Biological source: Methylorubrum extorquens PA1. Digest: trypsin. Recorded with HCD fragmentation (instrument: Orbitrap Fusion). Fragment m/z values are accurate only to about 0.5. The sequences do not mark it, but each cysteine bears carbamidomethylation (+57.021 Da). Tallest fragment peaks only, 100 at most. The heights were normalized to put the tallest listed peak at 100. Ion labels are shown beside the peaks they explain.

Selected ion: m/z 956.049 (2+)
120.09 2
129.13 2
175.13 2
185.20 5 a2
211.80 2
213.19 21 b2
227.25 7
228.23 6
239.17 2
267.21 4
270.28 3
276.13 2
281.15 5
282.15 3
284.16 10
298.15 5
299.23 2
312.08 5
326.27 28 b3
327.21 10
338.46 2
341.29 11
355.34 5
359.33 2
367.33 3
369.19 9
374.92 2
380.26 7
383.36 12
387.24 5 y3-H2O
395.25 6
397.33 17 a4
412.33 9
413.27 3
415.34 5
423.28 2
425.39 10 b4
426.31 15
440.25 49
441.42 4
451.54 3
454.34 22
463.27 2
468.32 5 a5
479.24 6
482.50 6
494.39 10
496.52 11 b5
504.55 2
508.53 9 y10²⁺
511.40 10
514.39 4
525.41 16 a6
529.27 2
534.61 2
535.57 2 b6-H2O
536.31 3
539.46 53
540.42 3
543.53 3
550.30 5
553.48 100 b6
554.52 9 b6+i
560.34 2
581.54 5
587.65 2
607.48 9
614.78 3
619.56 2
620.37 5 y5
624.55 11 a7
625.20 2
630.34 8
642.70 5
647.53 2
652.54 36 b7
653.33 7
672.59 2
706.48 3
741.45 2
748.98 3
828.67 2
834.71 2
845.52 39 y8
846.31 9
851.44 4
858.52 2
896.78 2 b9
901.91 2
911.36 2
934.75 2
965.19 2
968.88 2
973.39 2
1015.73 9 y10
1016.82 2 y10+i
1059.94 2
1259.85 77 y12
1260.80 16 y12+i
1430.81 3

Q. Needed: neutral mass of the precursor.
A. Computed: 1910.083 Da. Method: (m/z − 1.00728) × 2.

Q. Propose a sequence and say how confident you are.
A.
* VIIVAGVPFGIPGATNMVR - secure, 99%

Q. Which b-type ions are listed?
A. b2, b3, b4, b5, b6, b7 and b9.

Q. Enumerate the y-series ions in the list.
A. y5, y8, y10 and y12.